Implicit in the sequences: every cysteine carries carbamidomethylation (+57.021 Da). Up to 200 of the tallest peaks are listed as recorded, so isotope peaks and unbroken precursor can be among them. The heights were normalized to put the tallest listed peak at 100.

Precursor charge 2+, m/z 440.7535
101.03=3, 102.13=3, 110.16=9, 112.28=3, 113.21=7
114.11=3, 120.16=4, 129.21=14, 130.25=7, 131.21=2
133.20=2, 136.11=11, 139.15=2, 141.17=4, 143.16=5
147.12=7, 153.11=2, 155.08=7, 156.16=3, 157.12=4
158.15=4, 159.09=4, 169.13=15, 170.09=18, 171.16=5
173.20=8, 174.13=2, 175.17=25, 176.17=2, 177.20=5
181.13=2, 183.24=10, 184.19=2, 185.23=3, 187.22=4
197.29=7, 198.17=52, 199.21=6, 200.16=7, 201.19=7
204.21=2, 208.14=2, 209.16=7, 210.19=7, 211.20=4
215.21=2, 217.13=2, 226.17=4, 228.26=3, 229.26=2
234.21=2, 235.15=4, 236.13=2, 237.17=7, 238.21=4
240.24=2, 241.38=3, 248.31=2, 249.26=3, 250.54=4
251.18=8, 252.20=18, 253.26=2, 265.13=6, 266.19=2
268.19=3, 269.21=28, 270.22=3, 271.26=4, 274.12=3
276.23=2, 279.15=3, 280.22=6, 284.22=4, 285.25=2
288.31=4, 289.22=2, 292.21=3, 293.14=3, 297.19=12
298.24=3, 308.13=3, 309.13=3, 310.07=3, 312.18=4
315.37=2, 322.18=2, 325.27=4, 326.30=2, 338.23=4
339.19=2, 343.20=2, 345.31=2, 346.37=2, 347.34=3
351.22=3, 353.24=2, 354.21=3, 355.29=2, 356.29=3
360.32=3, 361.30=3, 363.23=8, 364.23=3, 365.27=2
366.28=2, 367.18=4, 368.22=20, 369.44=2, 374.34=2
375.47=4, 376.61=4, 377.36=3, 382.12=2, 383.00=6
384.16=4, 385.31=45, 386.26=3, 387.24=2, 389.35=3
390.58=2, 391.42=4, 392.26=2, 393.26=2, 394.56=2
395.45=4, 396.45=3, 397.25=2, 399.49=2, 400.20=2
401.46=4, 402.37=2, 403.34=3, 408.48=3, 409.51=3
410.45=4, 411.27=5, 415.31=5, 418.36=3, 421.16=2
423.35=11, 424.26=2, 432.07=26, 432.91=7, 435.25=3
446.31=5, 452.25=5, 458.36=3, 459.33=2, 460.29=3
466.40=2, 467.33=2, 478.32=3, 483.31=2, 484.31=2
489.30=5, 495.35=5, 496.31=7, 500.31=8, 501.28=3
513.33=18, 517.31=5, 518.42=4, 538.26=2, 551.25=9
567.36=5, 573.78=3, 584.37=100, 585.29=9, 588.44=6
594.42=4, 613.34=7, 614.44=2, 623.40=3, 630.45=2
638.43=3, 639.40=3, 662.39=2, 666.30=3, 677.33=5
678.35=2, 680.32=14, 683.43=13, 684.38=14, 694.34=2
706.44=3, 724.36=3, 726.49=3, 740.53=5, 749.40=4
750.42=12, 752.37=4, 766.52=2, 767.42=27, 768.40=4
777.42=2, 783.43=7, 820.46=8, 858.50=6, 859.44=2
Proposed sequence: [Delta:H(2)C(2)]-NGVAQPLR - strong, 90%
Share of listed intensity explained: 32%
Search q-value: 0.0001
Measured neutral mass: 879.492 Da
Peak annotations:
m/z 170.09: a2
m/z 175.17: y1
m/z 181.13: b2-NH3
m/z 198.17: b2
m/z 269.21: a3
m/z 279.15: b3-H2O
m/z 297.19: b3
m/z 368.22: b4
m/z 385.31: y3
m/z 386.26: y3 isotope
m/z 432.07: p-H2O 2+
m/z 513.33: y4
m/z 584.37: y5
m/z 585.29: y5 isotope
m/z 683.43: y6
m/z 706.44: b7

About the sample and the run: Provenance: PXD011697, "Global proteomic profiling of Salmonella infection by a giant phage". The sample comes from Salmonella phage SPN3US. Peptides were generated by digestion with trypsin. The mass spectrometer used for acquisition was Orbitrap Fusion Lumos. Fragments were measured at unit resolution, so match them within 0.5 m/z.